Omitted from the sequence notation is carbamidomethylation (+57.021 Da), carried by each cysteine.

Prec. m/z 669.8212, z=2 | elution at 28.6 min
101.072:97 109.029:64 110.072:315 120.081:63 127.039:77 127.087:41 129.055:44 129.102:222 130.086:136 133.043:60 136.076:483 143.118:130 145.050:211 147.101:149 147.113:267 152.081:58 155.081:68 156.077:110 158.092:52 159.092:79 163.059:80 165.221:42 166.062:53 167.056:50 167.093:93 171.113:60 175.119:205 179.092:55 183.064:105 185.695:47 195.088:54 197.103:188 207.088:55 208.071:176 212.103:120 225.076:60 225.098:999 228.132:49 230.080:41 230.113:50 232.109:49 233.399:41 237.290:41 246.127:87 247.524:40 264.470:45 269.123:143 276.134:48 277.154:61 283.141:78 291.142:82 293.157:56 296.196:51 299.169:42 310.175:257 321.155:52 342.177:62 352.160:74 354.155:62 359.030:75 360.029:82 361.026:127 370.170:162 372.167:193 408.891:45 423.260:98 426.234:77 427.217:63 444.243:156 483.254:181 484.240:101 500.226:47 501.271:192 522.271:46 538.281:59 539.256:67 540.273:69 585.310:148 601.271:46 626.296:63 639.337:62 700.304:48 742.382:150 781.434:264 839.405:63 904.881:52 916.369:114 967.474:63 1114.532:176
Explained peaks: 147.113 y1, 310.175 y2, 423.260 y3, 538.281 y4, 639.337 y5, 839.405 y7, 967.474 y8, 484.240 y8^2, 1114.532 y9, 626.296 y10^2, 225.098 b2, 372.167 b3, 500.226 b4, 700.304 b6, 916.369 b8, 129.102 y1-18, 130.086 y1-17, 207.088 b2-18, 354.155 b3-18, 197.103 a2, 276.134 internal FQ, 277.154 internal IY, 101.072 imm(Q), 110.072 imm(H), 120.081 imm(F), 136.076 imm(Y)
Top candidate: SHFQEATDIYK
Confidence in the match: 99%
Could also be: none
Theoretical neutral mass: 1337.6252 Da | Mass error: +2.0 ppm | Explained intensity: 44% | Cleavages seen: 9 of 10 | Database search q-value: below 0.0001 | Order not fixed by the main ion series: E5-A6

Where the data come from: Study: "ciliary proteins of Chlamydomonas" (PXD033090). The sample was prepared from Chlamydomonas reinhardtii. Sample details: strain: 21gr (CC-1690, mt+); genotype: wild type; material: cilia. Digestion: trypsin. Acquisition: HCD on Q Exactive HF.